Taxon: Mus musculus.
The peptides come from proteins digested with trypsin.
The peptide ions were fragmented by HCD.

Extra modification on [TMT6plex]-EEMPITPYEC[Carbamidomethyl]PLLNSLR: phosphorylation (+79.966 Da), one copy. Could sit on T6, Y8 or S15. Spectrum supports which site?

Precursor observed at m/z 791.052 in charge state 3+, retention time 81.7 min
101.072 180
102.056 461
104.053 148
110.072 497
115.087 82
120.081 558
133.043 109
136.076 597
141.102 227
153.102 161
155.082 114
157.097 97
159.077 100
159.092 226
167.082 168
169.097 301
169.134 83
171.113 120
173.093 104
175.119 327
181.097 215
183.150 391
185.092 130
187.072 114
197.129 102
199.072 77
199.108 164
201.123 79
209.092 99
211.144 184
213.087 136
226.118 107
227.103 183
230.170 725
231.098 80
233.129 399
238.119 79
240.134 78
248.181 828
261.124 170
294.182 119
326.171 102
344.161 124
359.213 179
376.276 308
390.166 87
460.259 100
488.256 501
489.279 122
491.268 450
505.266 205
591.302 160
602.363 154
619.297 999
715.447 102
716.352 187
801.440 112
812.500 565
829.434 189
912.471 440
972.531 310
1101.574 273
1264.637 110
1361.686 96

Fits T6, not Y8: y(10) at 1264.637 and y(11) at 1361.686. ion(s): y(7) at 812.500, y(8) at 972.531 and y(9) at 1101.574 | fits: T6 | does not fit: S15. The modification is placed on T6, which gives [TMT6plex]-EEMPIT[Phospho]PYEC[Carbamidomethyl]PLLNSLR.

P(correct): 99%
Annotated peaks: 175.119 is y(1), 489.279 is y(4), 602.363 is y(5), 715.447 is y(6), 812.500 is y(7), 972.531 is y(8), 1101.574 is y(9), 1264.637 is y(10), 1361.686 is y(11), 359.213 is b(1), 488.256 is b(2), 619.297 is b(3), 716.352 is b(4), 829.434 is b(5), 912.471 is b(6)-H3PO4, 460.259 is a(2), 591.302 is a(3), 801.440 is a(5), 390.166 is int. PYE, 102.056 is immonium E, 104.053 is immonium M, 133.043 is immonium C(cam), 136.076 is immonium Y, 230.170 is cleaved tag